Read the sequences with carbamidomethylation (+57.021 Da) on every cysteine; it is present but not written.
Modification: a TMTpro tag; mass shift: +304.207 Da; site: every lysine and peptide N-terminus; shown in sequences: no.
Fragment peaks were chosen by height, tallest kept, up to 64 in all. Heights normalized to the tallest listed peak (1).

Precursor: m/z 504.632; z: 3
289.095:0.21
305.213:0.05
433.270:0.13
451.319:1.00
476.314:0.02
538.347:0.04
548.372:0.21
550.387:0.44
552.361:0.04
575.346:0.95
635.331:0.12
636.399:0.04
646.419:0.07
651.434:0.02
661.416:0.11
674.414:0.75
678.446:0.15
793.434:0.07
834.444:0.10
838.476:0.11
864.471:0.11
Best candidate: QAAVCQVK, high
Calculated monoisotopic mass: 1510.8787 Da
Intensity explained: 86%
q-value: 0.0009
Protein: Cation-independent mannose-6-phosphate receptor (IGF2R, P11717)
Location: 378-385
Taxon: Homo sapiens
Stretches of unproven order: none
Peak annotations: internal CQ (289.095); whole tag (305.213); b1 (433.270); y1 (451.319); a2 (476.314); y2 (550.387); b3 (575.346); a4 (646.419); y3-17 (661.416); b4 (674.414); y3 (678.446); b5 (834.444); y4 (838.476)

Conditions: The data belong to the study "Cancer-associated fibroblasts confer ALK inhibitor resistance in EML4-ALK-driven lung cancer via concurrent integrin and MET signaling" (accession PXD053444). Origin (species): Homo sapiens. The sample: run type: fraction series; extract: whole proteome (no phospho-enrichment); tmt channels: vehicle (DMSO) or ALK inhibitor (AL1), monoculture or coculture with fibroblasts, 4 replicates each; fraction: 16. The digesting enzyme was trypsin. The mass spectrometer was Q Exactive.